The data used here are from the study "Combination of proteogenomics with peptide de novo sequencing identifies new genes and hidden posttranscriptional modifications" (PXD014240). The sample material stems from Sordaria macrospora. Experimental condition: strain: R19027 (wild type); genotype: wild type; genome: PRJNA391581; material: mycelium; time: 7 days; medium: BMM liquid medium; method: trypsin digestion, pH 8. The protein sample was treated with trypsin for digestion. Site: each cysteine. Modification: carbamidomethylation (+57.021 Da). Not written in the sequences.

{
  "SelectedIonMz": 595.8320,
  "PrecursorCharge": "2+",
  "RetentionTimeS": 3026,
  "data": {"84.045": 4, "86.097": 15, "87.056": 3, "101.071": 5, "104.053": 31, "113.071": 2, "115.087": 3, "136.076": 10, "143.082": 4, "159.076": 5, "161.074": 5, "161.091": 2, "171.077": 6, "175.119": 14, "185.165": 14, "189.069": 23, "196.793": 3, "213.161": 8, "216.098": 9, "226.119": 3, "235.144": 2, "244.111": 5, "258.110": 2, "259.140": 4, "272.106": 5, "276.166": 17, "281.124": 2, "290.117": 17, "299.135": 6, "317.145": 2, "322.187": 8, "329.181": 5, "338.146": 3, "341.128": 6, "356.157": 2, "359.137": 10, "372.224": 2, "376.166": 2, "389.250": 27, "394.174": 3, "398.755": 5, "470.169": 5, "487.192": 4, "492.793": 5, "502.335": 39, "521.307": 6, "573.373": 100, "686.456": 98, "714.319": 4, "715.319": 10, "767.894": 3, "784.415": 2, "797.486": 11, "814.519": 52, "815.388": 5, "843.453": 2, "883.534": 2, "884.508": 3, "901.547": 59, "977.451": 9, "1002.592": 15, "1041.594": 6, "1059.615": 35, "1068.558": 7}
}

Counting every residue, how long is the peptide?
11 amino acid residues.

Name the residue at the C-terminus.
The residue is arginine (R).

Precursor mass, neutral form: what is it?
From (m/z − 1.00728) × 2 we get 1189.649 Da.

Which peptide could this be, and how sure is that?
MGTSQLALLTR, near certain, 99%

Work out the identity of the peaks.
84.045: immonium Q-NH3
86.097: immonium L/I
101.071: immonium Q
104.053: immonium M
159.076: int. GT
161.074: a2
175.119: y1
189.069: b2
216.098: int. SQ
259.140: y2-NH3
272.106: b3-H2O
276.166: y2
290.117: b3
299.135: int. TSQ-H2O
317.145: int. TSQ
329.181: int. SQL
359.137: b4-H2O
372.224: y3-NH3
389.250: y3
398.755: y7-H2O++
487.192: b5-H2O
492.793: y9-H2O++
502.335: y4
521.307: y10-H2O++
573.373: y5
686.456: y6
797.486: y7-NH3
814.519: y7
883.534: y8-H2O
901.547: y8
1002.592: y9
1059.615: y10